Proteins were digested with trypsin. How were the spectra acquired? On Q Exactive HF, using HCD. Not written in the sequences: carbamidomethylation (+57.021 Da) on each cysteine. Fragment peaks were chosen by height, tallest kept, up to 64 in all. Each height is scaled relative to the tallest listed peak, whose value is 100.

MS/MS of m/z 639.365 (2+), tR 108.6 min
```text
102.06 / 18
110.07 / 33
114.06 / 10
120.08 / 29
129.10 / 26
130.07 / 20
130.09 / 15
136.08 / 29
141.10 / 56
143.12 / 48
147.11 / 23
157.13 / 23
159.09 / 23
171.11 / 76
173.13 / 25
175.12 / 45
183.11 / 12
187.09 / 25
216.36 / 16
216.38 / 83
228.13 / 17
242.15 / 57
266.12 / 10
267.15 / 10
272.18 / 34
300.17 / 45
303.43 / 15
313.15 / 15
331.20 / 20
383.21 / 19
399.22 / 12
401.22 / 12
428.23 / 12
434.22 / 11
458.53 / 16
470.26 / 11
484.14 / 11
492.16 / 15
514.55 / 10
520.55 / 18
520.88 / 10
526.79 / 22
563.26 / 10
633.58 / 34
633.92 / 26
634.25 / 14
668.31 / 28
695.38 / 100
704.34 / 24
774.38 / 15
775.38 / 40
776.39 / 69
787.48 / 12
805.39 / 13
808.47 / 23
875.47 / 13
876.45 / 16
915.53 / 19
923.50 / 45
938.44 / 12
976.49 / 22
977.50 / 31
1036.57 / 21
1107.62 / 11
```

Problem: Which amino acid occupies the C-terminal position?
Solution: K, lysine.

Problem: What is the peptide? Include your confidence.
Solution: AVAIDLPGLGHSK
Chance of being right: 99%

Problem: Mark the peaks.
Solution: 110.07 [H immonium], 129.10 [y1-H2O], 130.09 [y1-NH3], 143.12 [a2], 147.11 [y1], 171.11 [b2], 228.13 [internal GLG], 242.15 [b3], 399.22 [internal VAID], 428.23 [y4], 470.26 [b5], 695.38 [y7], 808.47 [y8], 923.50 [y9], 1107.62 [y11]